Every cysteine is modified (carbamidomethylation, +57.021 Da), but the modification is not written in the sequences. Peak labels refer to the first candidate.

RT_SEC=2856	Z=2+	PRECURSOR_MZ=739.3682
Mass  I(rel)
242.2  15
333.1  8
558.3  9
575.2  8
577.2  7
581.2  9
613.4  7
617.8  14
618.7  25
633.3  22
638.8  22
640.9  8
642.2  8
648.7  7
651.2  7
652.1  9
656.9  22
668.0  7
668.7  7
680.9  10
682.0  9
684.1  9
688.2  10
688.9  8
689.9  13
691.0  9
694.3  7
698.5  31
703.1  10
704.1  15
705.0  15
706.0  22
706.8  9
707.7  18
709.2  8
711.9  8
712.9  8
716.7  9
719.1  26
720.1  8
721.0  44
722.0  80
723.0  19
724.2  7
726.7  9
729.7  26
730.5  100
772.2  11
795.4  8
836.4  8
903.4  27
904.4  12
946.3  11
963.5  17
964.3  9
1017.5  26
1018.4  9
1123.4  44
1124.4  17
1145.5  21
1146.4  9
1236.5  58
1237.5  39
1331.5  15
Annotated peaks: {"730.5": "prec-H2O 2+", "903.4": "y9", "1017.5": "y10", "633.3": "y12 2+", "1145.5": "b11", "689.9": "y13 2+", "904.4": "y9 isotope", "558.3": "b5-NH3", "1018.4": "y10 isotope", "1146.4": "b11 isotope", "333.1": "y3", "575.2": "b5"}
Potential peptides:
  VLTM[Oxidation]NPTGDLSSAR - very high, 99%
Modifications: oxidation on M4 | Chemical formula: C60H104N18O23S | Monoisotopic mass: 1476.7242 Da | Mass error: -1.6 ppm | Cleavages seen: 5 of 13 | Measured neutral mass: 1476.722 Da | Order not shown by the fragments: T3-M4, P6-S11, S12-R14

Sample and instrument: The protease used was trypsin. Frag. method: CID. Fragment masses are of low resolution, good to about 0.5 m/z.